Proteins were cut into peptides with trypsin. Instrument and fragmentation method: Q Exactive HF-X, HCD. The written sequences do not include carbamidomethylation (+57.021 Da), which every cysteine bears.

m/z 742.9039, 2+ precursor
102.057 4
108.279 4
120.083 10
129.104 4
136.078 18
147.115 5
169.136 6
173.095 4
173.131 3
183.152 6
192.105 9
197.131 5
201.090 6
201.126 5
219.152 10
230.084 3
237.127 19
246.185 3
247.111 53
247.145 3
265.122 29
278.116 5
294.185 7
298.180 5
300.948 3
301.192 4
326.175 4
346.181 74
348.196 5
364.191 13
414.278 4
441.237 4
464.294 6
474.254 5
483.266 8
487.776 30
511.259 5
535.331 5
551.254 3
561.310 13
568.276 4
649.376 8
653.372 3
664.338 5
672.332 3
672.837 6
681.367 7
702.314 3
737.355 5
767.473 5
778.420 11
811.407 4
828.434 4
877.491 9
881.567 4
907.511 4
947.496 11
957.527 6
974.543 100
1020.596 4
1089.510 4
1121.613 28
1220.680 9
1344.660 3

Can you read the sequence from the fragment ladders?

The precursor has m/z 742.9039 and charge 2+, which gives a neutral mass of 1483.793 Da.

y ions, from the C-terminus, starting at water plus a proton (19.018):
y1 147.115: +128.097 = K
y2 294.185: +147.070 = F
y4 464.294: +170.109 = a gap, perhaps A + V, or G + L/I
y5 535.331: +71.037 = A
y6 649.376: +114.045 = N
y7 778.420: +129.044 = E
y8 877.491: +99.071 = V
y9 974.543: +97.052 = P
y10 1121.613: +147.070 = F
y11 1220.680: +99.067 = V
From the last y ion up to MH+: 264.12 = a gap, perhaps T + Y

b series, N-terminal residue first, counted from a proton (1.007):
b2 265.122: +264.115 = a gap, perhaps T + Y
b3 364.191: +99.069 = V
b4 511.259: +147.068 = F

That gives (264.115 Da)VFPVENA(170.109 Da)FK; these steps do not settle the rest.

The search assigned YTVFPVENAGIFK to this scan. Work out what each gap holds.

264.115: YT, 264.111 by calculation
170.109: GI, 170.106 by calculation
Whole peptide: calculated 1483.771 Da, measured 1483.793.

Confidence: very high
Matched peaks: 147.115 y1, 294.185 y2, 464.294 y4, 535.331 y5, 649.376 y6, 778.420 y7, 877.491 y8, 974.543 y9, 487.776 y9²⁺, 1121.613 y10, 561.310 y10²⁺, 1220.680 y11, 265.122 b2, 364.191 b3, 511.259 b4, 129.104 y1-H2O, 247.111 b2-H2O, 346.181 b3-H2O, 237.127 a2, 483.266 a4, 169.136 internal PV-CO, 173.131 internal TV-CO, 197.131 internal PV, 201.126 internal TV, 219.152 internal VF-CO, 247.145 internal VF, 326.175 internal PVE, 348.196 internal TVF, 568.276 internal PVENAG, 102.057 E immonium, 120.083 F immonium, 136.078 Y immonium